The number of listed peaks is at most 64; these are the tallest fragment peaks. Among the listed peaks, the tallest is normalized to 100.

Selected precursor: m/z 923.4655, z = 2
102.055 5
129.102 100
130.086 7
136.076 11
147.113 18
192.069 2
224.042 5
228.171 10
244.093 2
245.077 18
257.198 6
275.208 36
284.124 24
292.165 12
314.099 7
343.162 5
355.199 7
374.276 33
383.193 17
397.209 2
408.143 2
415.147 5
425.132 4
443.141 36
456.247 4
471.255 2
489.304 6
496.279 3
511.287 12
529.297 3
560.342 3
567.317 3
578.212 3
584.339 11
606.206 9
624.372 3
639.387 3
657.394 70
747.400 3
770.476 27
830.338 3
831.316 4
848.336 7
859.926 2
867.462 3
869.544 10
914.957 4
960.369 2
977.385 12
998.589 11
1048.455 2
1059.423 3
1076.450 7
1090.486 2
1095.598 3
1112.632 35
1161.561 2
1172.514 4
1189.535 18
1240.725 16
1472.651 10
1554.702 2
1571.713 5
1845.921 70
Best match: [Gln->pyro-Glu]-QSDEYKNEVLPADVKK (very high)
Formula: C81H128N20O29
Precursor mass error: +0.5 ppm
Intensity explained: 94%
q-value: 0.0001
Source protein: Transketolase (tkt, P45694)
Protein positions: 594-609
Protein's organism: Bacillus subtilis
Observed mass: 1844.916 Da
Residues whose order the peaks leave open: Q1-D3
Ion assignments: {"147.113": "y1", "275.208": "y2", "374.276": "y3", "489.304": "y4", "560.342": "y5", "657.394": "y6", "770.476": "y7", "869.544": "y8", "998.589": "y9", "1112.632": "y10", "1240.725": "y11", "314.099": "b3", "443.141": "b4", "606.206": "b5", "848.336": "b7", "977.385": "b8", "1076.450": "b9", "1189.535": "b10", "1472.651": "b13", "1571.713": "b14", "129.102": "y1-H2O", "130.086": "y1-NH3", "257.198": "y2-H2O", "639.387": "y6-H2O", "1095.598": "y10-NH3", "425.132": "b4-H2O", "830.338": "b7-H2O", "831.316": "b7-NH3", "1059.423": "b9-NH3", "1172.514": "b10-NH3", "1554.702": "b14-NH3", "415.147": "a4", "578.212": "a5", "1048.455": "a9", "914.957": "prec-NH3^2+", "1845.921": "prec", "228.171": "internal VK", "244.093": "internal NE", "245.077": "internal DE", "284.124": "internal PAD", "292.165": "internal YK", "343.162": "internal NEV", "383.193": "internal PADV", "397.209": "internal LPAD", "408.143": "internal DEY", "456.247": "internal NEVL", "471.255": "internal KNEV", "511.287": "internal PADVK", "102.055": "imm E", "136.076": "imm Y"}

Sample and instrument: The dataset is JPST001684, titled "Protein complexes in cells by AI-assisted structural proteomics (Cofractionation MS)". Derived from Bacillus subtilis subsp. subtilis str. 168. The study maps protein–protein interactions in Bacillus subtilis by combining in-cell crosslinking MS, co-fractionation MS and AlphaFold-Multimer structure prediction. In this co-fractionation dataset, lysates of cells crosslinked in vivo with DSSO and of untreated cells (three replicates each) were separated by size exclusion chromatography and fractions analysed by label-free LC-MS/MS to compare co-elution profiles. Sample conditions: strain: 168. Digestion enzyme: trypsin. Acquisition instrument: Q Exactive.